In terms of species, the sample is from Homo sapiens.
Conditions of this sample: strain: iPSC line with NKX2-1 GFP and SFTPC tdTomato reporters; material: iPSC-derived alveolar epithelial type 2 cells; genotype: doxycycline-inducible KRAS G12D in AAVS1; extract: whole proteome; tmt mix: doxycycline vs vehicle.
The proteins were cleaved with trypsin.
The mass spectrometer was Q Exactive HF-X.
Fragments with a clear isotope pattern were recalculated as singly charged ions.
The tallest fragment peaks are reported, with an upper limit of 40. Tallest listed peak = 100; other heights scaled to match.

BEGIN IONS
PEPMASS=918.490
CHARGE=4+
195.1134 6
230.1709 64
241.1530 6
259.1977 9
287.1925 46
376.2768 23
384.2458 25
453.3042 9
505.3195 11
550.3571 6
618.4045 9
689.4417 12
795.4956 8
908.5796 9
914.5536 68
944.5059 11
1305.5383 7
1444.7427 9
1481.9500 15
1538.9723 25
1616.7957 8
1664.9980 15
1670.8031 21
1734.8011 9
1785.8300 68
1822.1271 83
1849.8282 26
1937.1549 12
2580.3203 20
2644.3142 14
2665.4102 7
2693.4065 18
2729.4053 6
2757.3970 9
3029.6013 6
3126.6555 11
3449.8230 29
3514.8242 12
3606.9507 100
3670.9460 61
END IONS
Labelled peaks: 195.11 = int PP, 230.17 = intact tag, 259.20 = a1, 287.19 = b1, 376.28 = y1, 384.25 = b2, 453.30 = a3, 505.32 = y2, 618.40 = y3, 689.44 = y4, 795.50 = int PSVGPK[TMT6plex], 914.55 = y6, 944.51 = b8, 1481.95 = y9, 1538.97 = y10, 1670.80 = b14-CH4SO, 1734.80 = b14, 1785.83 = b15-CH4SO, 1822.13 = y13, 1849.83 = b15, 1937.15 = y14, 2580.32 = b21-CH4SO, 2644.31 = b21, 2693.41 = b22-CH4SO, 2729.41 = a22, 2757.40 = b22, 3029.60 = y24-CH4SO, 3126.66 = y25-CH4SO, 3670.95 = parent
Candidate peptides: {"[TMT6plex]-GPPPPPGDENREM[Oxidation]DDPSVGPK[TMT6plex]IPQALEK[TMT6plex]": "probable, 90%"}
Modifications: a TMT 6/10/11-plex tag on the N-terminus, oxidation on M13, a TMT 6/10/11-plex tag on K21 and a TMT 6/10/11-plex tag on K28
Chemical formula: C152[13C]12H263N38[15N]3O51S
Monoisotopic mass: 3669.9281 Da
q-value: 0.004
Source protein: Splicing factor 3B subunit 2 (SF3B2, Q13435)
Residues: 248-275
Taxon: Homo sapiens
Residues the ladder does not order: P3-D8, E9-D14, P16-V18, P20-K21, P23-Q24